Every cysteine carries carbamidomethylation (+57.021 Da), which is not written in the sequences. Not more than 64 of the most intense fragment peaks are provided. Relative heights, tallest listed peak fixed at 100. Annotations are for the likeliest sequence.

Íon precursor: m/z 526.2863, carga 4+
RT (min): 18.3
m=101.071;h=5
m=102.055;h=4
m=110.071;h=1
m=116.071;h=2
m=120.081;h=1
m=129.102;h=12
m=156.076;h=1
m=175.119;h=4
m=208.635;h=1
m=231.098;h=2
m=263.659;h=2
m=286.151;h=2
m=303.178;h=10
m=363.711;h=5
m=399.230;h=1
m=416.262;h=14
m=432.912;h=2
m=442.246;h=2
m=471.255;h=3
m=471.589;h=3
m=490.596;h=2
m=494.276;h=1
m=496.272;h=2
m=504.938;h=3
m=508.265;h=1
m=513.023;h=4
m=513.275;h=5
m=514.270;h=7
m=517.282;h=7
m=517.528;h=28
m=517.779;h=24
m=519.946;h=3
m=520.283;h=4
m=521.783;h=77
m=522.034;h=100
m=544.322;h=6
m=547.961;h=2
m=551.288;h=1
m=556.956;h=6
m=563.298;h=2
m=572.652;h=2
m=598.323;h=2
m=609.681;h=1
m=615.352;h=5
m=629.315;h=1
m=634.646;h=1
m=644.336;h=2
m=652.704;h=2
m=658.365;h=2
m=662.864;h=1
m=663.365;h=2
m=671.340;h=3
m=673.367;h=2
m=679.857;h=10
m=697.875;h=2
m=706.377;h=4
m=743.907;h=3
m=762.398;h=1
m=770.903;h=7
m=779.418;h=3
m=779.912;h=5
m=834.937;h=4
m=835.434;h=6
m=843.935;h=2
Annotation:
  101.071 immonium Q
  102.055 a1
  175.119 y1
  208.635 y3(2+)
  231.098 a2
  286.151 y2-NH3
  303.178 y2
  363.711 b6-H2O(2+)
  416.262 y3
  496.272 y12(3+)
  521.783 prec-H2O(4+)
  522.034 prec-NH3(4+)
  544.322 y4
  572.652 y14(3+)
  598.323 b5-H2O
  615.352 y15(3+)
  644.336 y10(2+)
  658.365 y16(3+)
  662.864 b11-H2O(2+)
  663.365 b11-NH3(2+)
  671.340 y11-NH3(2+)
  673.367 y5
  679.857 y11(2+)
  706.377 b12-H2O(2+)
  743.907 y12(2+)
  770.903 b13-H2O(2+)
  779.912 b13(2+)
  834.937 b14-H2O(2+)
  835.434 b14-NH3(2+)
  843.935 b14(2+)
Sequence: EEKTKKAERELSEQIQR (prob. 0.99)
Mods: none; Monoisotopic mass: 2101.1127 Da; Bonds covered: 11 of 16; Protein match: Ezrin (EZR, P15311)

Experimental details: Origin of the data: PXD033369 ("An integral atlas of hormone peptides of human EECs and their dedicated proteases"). Organism: Homo sapiens. The sample: genotype: CPE knockout. The workflow contained no protease digestion step. The instrument in this experiment was Orbitrap Exploris 480.